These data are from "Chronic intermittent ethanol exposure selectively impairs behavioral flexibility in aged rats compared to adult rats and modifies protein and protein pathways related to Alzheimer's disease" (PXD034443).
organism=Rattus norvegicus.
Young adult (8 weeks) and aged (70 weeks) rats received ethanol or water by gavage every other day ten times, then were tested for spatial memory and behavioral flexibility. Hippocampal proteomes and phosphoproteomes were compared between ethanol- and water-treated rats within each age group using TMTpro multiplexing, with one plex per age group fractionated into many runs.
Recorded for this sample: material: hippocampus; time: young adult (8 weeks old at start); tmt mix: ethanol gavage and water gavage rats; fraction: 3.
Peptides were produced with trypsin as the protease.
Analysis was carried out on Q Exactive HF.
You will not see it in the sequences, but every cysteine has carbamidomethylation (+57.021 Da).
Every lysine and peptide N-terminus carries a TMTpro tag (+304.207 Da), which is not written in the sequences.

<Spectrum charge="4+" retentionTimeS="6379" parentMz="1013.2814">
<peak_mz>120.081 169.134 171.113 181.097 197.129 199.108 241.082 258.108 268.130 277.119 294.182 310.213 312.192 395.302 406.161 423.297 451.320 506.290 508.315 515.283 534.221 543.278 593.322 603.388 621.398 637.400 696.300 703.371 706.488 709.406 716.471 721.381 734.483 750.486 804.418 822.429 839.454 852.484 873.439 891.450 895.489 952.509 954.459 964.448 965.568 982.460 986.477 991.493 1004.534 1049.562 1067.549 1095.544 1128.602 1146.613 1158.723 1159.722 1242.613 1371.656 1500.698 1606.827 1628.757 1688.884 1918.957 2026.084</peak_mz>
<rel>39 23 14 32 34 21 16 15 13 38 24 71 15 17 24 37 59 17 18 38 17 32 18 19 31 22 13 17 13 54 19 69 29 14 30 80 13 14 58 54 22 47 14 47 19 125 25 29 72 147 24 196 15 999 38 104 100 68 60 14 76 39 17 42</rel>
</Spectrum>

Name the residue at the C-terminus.
K (lysine).

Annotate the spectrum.
120.081 imm(F)
169.134 int. PV-CO
171.113 int. GL
181.097 int. PT-H2O
197.129 int. PV
199.108 int. PT
258.108 int. EQ
277.119 int. FE
294.182 int. PTL-H2O
310.213 int. LPV
312.192 int. PTL
406.161 int. FEE
423.297 int. LPVL
451.320 y1
506.290 b3
508.315 int. PTLPV
534.221 int. FEEQ
543.278 int. PTSSGL
593.322 b4
621.398 int. PTLPVL
696.300 int. PPGWEE
703.371 b5-H2O
709.406 y3
721.381 b5
804.418 b6-H2O
822.429 b6
895.489 y4
952.509 y5
954.459 a7
964.448 b7-H2O
982.460 b7
1049.562 y6
1067.549 a8
1095.544 b8
1128.602 y7-H2O
1146.613 y7
1242.613 b9
1371.656 b10
1500.698 b11
1628.757 b12
1688.884 y13

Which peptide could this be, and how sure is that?
- GGSSQTCIFEEQPTLPVLLPTSSGLPPGWEEK (99%)

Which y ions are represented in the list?
y1, y3, y4, y5, y6, y7 and y13.

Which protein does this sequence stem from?
E3 ubiquitin-protein ligase NEDD4 (Nedd4, Q62940), residues 380 to 411; it is shared, with other genes numbering 1.